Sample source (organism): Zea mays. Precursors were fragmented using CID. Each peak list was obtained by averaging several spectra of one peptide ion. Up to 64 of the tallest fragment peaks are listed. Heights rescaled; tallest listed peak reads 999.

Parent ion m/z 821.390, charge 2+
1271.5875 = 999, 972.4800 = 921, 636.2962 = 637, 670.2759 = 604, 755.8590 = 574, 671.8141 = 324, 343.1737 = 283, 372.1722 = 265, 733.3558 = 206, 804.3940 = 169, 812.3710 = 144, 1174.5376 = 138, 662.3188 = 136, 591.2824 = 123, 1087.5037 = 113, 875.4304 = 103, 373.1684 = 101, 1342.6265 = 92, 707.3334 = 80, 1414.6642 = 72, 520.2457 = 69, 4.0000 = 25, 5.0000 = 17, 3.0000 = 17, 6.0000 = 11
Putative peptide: MPAAPSDPAAAAAMVDR (0.99)
PTMs: none
Elemental formula: C68H112N20O23S2
Calculated mass: 1640.7651 Da
Share of listed intensity explained: 87%
Bonds covered: 13 of 16
Labelled peaks: y4 (520.2457) | y5 (591.2824) | y6 (662.3188) | y7 (733.3558) | y8 (804.3940) | y9 (875.4304) | y10 (972.4800) | y11 (1087.5037) | y12 (1174.5376) | y13 (1271.5875) | y13 2+ (636.2962) | y14 (1342.6265) | y14 2+ (671.8141) | y15 2+ (707.3334) | y16 2+ (755.8590) | b7 (670.2759) | parent-H2O 2+ (812.3710)